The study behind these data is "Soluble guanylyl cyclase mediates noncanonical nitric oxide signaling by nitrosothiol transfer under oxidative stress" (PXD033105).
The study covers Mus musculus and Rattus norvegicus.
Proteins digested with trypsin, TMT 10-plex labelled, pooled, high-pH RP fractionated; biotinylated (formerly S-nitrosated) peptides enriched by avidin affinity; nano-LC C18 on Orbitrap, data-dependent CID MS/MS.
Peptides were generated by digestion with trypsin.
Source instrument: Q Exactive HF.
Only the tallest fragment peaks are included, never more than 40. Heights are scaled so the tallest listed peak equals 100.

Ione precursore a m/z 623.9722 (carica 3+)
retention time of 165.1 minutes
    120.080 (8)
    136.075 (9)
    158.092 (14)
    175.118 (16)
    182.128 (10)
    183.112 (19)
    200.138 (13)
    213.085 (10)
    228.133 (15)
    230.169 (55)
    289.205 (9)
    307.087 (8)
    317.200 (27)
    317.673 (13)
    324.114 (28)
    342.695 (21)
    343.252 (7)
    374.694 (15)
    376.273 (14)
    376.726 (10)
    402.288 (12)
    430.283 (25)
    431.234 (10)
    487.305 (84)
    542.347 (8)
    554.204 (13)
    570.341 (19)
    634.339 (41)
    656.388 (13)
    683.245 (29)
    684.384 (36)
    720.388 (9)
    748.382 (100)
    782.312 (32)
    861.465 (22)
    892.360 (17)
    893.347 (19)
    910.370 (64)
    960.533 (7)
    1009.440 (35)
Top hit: [+229.1629]-SLGM[+15.9949]NLVQVETEC[+45.9877]R
Probability correct: 99%
Alternatives: none
PTMs: a TMT 6/10/11-plex tag on the N-terminus, oxidation on M4 and methylthio (MMTS) blocking on C13 | Elemental formula: C73[13C]4H133N20[15N]O26S3 | Monoisotopic mass: 1868.8997 Da | Mass error: -2.6 ppm | Matched intensity: 82% | Backbone bonds with an ion: 12 of 13 | Taxon: Rattus norvegicus | Neutral mass: 1868.895 Da | Residues whose order the peaks leave open: T11-E12
What each peak is: b5 748.382, b3 487.305, y7 910.370, intact tag 230.169, b4 634.339, b5-CH4SO 684.384, y8 1009.440, y6 782.312, y5 683.245, y2 324.114, b1 317.200, b2 430.283, b6 861.465, b4-CH4SO 570.341, y7-NH3 893.347, y7-H2O 892.360, y1 175.118, internal-NL 228.133, y1-NH3 158.092, y4 554.204, internal-NL-CO 200.138, a2 402.288, a1 289.205, a5 720.388, y2-NH3 307.087, b7 960.533